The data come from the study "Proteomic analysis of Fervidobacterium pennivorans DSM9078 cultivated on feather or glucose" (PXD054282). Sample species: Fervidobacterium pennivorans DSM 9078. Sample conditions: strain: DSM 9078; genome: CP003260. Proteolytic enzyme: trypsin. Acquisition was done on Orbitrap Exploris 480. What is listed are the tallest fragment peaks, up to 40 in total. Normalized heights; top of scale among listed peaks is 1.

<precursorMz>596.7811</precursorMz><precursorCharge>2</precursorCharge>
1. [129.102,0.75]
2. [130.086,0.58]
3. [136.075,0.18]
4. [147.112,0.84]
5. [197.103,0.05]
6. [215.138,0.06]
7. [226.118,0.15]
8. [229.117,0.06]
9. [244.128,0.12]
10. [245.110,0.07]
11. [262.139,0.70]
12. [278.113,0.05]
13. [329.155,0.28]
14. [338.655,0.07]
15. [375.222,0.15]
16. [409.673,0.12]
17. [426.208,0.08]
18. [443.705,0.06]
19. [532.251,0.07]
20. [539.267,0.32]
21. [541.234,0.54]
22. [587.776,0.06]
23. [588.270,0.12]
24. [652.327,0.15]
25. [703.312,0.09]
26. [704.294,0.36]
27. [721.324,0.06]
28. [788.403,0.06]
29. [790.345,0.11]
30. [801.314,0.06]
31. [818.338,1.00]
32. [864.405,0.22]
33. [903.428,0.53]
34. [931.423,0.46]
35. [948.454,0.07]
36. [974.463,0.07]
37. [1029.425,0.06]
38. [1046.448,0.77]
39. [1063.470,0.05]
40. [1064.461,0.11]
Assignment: DGRPDYNLDK
Confidence: very strong, 99%
Modified residues: none; Mass error: -3.7 ppm; Share of listed intensity explained: 91%; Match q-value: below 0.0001; From protein: ABC-type dipeptide transport system, periplasmic component (Ferpe_0409, H9UAK6); Protein's organism: Fervidobacterium pennivorans; Precursor neutral mass: 1191.548 Da
Annotated peaks:
- 147.11: y1 +K
- 262.14: y2 +D
- 375.22: y3 +L
- 652.33: y5 +YN
- 864.41: y7 +PD
- 539.27: y9++ +GR
- 329.16: b3 +DGR
- 426.21: b4 +P
- 541.23: b5 +D
- 704.29: b6 +Y
- 818.34: b7 +N
- 409.67: b7++
- 931.42: b8 +L
- 1046.45: b9 +D
- 129.10: y1-H2O
- 130.09: y1-NH3
- 244.13: y2-H2O
- 245.11: y2-NH3
- 801.31: b7-NH3
- 1029.43: b9-NH3
- 790.35: a7
- 903.43: a8
- 587.78: precursor-H2O++
- 588.27: precursor-NH3++
- 229.12: int(LD)
- 278.11: int(YN)
- 532.25: int(RPDY)
- 136.08: immonium Y